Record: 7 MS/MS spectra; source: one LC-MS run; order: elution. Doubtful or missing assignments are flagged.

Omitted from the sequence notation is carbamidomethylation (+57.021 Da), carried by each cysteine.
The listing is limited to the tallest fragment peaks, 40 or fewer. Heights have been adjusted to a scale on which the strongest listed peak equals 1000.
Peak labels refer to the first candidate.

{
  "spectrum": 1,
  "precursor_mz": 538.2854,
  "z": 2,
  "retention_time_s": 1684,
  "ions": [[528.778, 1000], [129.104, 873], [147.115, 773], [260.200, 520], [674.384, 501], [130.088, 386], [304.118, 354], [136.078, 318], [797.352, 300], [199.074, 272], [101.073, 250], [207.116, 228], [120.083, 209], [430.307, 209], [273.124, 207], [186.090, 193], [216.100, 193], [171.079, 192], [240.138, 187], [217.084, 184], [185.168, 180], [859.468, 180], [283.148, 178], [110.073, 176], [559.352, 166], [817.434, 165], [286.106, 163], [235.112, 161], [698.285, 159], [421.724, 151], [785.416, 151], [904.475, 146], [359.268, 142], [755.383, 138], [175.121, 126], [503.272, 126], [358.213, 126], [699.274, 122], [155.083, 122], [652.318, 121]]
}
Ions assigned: 147.12 is y1 +K, 260.20 is y2 +I, 359.27 is y3 +V, 430.31 is y4 +A, 559.35 is y5 +E, 674.38 is y6 +D, 859.47 is y8 +GQ, 216.10 is b2 +QS, 273.12 is b3 +G, 129.10 is y1-H2O, 130.09 is y1-NH3, 785.42 is y7-NH3, 421.72 is y8-NH3++, 199.07 is b2-NH3, 698.29 is b7-H2O, 699.27 is b7-NH3, 797.35 is b8-H2O, 101.07 is a1, 528.78 is parent-H2O++, 186.09 is int(GQ)
Candidates:
1) QSGQDEAVIK selected as M+1 (99%)
Mods: none | Stretches of unproven order: Q1-S2

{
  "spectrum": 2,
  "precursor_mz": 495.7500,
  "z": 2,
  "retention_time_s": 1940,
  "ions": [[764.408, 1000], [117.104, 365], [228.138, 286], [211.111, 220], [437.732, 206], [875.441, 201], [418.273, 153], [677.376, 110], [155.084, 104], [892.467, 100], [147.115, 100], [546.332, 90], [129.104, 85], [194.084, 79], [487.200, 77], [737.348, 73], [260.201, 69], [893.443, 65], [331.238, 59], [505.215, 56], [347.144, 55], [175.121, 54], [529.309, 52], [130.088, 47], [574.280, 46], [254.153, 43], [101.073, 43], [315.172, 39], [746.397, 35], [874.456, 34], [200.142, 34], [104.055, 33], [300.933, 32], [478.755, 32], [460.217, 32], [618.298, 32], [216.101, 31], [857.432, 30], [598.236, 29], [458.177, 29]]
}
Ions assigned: 175.12 is y1 +R, 574.28 is y4 +FHD, 737.35 is y5 +Y, 893.44 is y7 +GV, 155.08 is b2 +PG, 254.15 is b3 +V
Candidates:
1) PGVYFHDR (80%)

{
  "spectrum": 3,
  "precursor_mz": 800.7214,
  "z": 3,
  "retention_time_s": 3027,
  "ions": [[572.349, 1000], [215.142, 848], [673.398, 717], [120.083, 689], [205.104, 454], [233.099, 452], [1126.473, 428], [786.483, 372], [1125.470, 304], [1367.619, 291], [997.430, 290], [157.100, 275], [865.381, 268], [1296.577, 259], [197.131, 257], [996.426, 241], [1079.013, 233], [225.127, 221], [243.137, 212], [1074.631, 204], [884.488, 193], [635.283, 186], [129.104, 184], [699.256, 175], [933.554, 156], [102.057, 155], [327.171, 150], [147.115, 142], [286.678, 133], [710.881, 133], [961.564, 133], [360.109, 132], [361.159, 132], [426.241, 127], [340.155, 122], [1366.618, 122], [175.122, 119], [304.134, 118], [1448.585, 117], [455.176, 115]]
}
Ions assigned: 147.12 is y1 +K, 572.35 is y6, 286.68 is y6++, 673.40 is y7 +T, 786.48 is y8 +L, 933.55 is y9 +F, 710.88 is y13++, 1079.01 is y19++, 243.14 is b2 +EL, 129.10 is y1-H2O, 225.13 is b2-H2O, 340.16 is b3-H2O, 699.26 is b6-H2O, 1448.59 is b12-H2O, 102.06 is a1, 215.14 is a2, 327.17 is int(PSAA), 360.11 is int(DDE), 426.24 is int(PSAAV), 120.08 is F immonium
Candidates:
1) ELDDEDYVKDDEFLTPSAAVK selected as M+1 (90%)
Mods: none | Protein: DNA-directed RNA polymerase subunit beta (rpoB, A0A1D2JV75) | Organism: Brochothrix thermosphacta | Stretches of unproven order: E1-L2, D3-V8, K9-E12, P16-V20

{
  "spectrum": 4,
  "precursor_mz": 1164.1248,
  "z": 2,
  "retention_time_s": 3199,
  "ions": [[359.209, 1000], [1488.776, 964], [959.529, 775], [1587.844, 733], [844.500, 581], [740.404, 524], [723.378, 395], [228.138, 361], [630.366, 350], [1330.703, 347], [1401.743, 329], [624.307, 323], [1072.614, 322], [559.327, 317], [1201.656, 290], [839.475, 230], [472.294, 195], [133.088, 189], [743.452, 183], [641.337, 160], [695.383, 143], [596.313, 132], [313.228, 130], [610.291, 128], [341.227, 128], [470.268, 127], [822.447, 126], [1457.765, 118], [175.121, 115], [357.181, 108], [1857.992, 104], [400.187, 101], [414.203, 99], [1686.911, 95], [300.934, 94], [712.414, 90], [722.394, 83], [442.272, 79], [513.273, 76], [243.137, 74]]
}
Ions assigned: 175.12 is y1 +R, 359.21 is y3 +PS, 472.29 is y4 +L, 559.33 is y5 +S, 630.37 is y6 +A, 743.45 is y7 +I, 844.50 is y8 +T, 959.53 is y9 +N(+0.98), 1072.61 is y10 +I, 1201.66 is y11 +E, 1330.70 is y12 +E, 1401.74 is y13 +A, 1488.78 is y14 +S, 1587.84 is y15 +V, 1686.91 is y16 +V, 1857.99 is y18 +GN, 228.14 is b3 +AGV, 341.23 is b4 +I, 470.27 is b5 +E, 641.34 is b7 +GN, 740.40 is b8 +V, 839.48 is b9 +V, 624.31 is b7-NH3, 722.39 is b8-H2O, 723.38 is b8-NH3, 822.45 is b9-NH3, 313.23 is a4, 442.27 is a5, 712.41 is a8, 243.14 is int(IE), 400.19 is int(EGNV), 414.20 is int(IEGN)
Candidates:
1) AGVIEGNVVSAEEIN(+0.98)TIASLPSR (99%)
Mods: deamidation on N15 | Precursor error: +14.4 ppm | Protein: Large ribosomal subunit protein uL10 (rplJ, A0A1D2L463) | Organism: Brochothrix thermosphacta | Stretches of unproven order: A1-V3, G6-N7, P21-S22

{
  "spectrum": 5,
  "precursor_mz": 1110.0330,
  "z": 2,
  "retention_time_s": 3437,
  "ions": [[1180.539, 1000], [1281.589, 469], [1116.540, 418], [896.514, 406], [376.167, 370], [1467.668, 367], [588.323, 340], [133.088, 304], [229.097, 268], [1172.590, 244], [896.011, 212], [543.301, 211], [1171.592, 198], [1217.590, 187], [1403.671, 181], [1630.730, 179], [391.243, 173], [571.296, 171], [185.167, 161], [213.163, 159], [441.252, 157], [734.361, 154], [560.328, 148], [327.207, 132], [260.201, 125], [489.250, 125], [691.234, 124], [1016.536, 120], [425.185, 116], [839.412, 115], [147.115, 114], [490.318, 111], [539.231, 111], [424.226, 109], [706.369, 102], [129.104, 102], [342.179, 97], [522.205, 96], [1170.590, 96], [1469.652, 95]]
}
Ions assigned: 147.12 is y1 +K, 260.20 is y2 +L, 391.24 is y3 +M, 490.32 is y4 +V, 839.41 is y7 +M(+15.99)SD, 1180.54 is y10 +PED, 1281.59 is y11 +T, 1467.67 is y12 +W, 1630.73 is y13 +Y, 213.16 is b2 +VL, 327.21 is b3 +N, 441.25 is b4 +N, 588.32 is b5 +F, 129.10 is y1-H2O, 1116.54 is y10-CH4SO, 1217.59 is y11-CH4SO, 1403.67 is y12-CH4SO, 424.23 is b4-NH3, 571.30 is b5-NH3, 734.36 is b6-NH3, 185.17 is a2, 560.33 is a5, 229.10 is int(NN), 342.18 is int(LNN), 376.17 is int(NNF), 425.19 is int(NFY), 489.25 is int(LNNF), 539.23 is int(NNFY), 691.23 is int(PEDM(+15.99)SD)
Candidates:
1) VLNNFYWTPEDM(+15.99)SDVMLK selected as M+1 (99%)
Mods: oxidation on M12 | Protein: Glycine/betaine ABC transporter (opuAC, A0A1D2K3G7) | Organism: Brochothrix thermosphacta | Stretches of unproven order: V1-L2, P9-D11, M12-D14

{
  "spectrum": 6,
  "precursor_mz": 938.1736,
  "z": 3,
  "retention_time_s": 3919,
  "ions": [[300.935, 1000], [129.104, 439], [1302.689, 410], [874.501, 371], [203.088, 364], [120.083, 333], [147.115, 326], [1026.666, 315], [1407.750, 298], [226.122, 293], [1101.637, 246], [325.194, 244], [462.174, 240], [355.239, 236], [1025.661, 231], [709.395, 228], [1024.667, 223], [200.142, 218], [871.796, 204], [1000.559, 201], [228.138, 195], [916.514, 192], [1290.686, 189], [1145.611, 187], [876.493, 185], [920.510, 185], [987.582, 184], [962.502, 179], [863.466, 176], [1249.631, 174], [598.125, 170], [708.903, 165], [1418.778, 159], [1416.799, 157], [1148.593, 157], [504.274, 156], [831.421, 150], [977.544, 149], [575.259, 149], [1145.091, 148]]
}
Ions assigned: 147.12 is y1 +K, 1000.56 is y8, 962.50 is y17++, 1145.09 is y20++ +FFA, 871.80 is y23+++ +PQV, 200.14 is b2 +KA, 1148.59 is b11, 129.10 is y1-H2O, 120.08 is F immonium
Candidates:
1) KAPQVFFAGN(+0.98)SISSTYLHDLIEFVK (80%)

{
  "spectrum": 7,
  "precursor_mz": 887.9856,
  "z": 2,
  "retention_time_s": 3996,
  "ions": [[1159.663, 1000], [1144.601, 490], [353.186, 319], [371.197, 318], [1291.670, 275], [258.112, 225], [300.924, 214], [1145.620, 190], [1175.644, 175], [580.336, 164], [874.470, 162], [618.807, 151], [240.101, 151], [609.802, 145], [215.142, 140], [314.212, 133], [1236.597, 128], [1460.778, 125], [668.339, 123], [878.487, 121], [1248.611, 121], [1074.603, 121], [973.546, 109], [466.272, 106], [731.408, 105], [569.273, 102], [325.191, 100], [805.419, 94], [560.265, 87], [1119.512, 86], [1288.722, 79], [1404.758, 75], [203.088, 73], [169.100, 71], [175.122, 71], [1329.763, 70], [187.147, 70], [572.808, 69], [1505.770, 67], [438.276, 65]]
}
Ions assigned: 805.42 is y7, 1144.60 is y10 +PEI, 572.81 is y10++, 1291.67 is y11 +F, 1404.76 is y12 +I, 258.11 is b2 +EQ, 371.20 is b3 +L, 325.19 is y3-H2O, 438.28 is y4-H2O, 240.10 is b2-H2O, 353.19 is b3-H2O, 466.27 is b4-H2O
Candidates:
1) EQLIFPEISFDLVD(-18.01)K (25%)
2) EQLIFPEISFD(-18.01)LVDK (10%)
3) EQLIFPEIS(-18.01)FDLVDK (5%)
The doubt is over which residue is modified.

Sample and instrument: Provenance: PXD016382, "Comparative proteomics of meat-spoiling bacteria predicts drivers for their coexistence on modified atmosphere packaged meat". The sample: material: bacterial cells; medium: meat simulation medium; time: exponential growth phase. Peptides were produced with trypsin as the protease. For these measurements the instrument was Q Exactive HF-X and fragmentation was done by HCD.